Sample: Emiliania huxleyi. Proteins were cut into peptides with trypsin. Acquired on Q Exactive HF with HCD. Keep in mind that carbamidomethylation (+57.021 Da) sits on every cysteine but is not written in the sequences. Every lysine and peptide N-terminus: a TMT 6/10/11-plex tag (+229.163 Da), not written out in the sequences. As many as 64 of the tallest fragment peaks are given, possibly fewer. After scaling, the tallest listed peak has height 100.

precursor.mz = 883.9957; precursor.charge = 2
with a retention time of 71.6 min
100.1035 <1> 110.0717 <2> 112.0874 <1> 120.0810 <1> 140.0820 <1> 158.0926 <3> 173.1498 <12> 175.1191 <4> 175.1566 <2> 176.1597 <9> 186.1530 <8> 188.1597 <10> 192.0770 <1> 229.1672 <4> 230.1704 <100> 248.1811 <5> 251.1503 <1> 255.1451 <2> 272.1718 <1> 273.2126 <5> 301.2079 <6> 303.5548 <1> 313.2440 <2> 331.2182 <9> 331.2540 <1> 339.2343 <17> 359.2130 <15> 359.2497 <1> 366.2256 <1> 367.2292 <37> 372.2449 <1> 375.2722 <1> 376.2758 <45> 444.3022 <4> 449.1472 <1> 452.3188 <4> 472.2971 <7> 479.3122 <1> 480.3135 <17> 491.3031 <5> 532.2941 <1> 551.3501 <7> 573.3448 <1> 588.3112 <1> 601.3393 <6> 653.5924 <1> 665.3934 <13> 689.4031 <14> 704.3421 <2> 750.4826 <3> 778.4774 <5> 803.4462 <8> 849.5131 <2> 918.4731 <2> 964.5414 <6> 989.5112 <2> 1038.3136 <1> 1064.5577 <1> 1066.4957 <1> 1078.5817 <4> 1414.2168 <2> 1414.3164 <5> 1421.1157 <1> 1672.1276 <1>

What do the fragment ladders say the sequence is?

The precursor ion (m/z 883.9957, charge 2+) has a neutral mass of 1765.977 Da.

y ladder, starting at 19.018 for water plus a proton, read from the C-terminus:
y1 376.2758: +357.2580 = K(+229.16)
y2 491.3031: +115.0273 = D
y4 689.4031: +198.1000 = possibly P + T (order not shown)
y5 803.4462: +114.0431 = N
y6 918.4731: +115.0269 = D
y7 989.5112: +71.0381 = A
Remainder from the last y ion to MH+: 777.47 = a gap, not read here

With a proton (1.007) as the starting point, the b ladder from the N-terminus reads:
b1 367.2292: +366.2219 = H with the terminal +229.16
b2 480.3135: +113.0843 = L/I
b3 551.3501: +71.0366 = A
b4 665.3934: +114.0433 = N
b5 778.4774: +113.0840 = L/I
b6 849.5131: +71.0357 = A
b7 964.5414: +115.0283 = D
b8 1078.5817: +114.0403 = N

Partial sequence: HLANLADN{198.1000}DK. Mass does not tell L from I, so L stands for either.

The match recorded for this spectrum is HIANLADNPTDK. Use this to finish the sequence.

The gap of 198.1000 is PT, calculated 198.100.
Calculated mass 1765.973 Da; observed 1765.977 Da.

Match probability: 99%
Peak assignments: H immonium at 110.0717 | tag ion at 230.1704 | a1 at 339.2343 | y1-NH3 at 359.2497 | b1 at 367.2292 | y1 at 376.2758 | a2 at 452.3188 | b2 at 480.3135 | y2 at 491.3031 | b3 at 551.3501 | b4 at 665.3934 | y4 at 689.4031 | a5 at 750.4826 | b5 at 778.4774 | y5 at 803.4462 | b6 at 849.5131 | y6 at 918.4731 | b7 at 964.5414 | y7 at 989.5112 | b8 at 1078.5817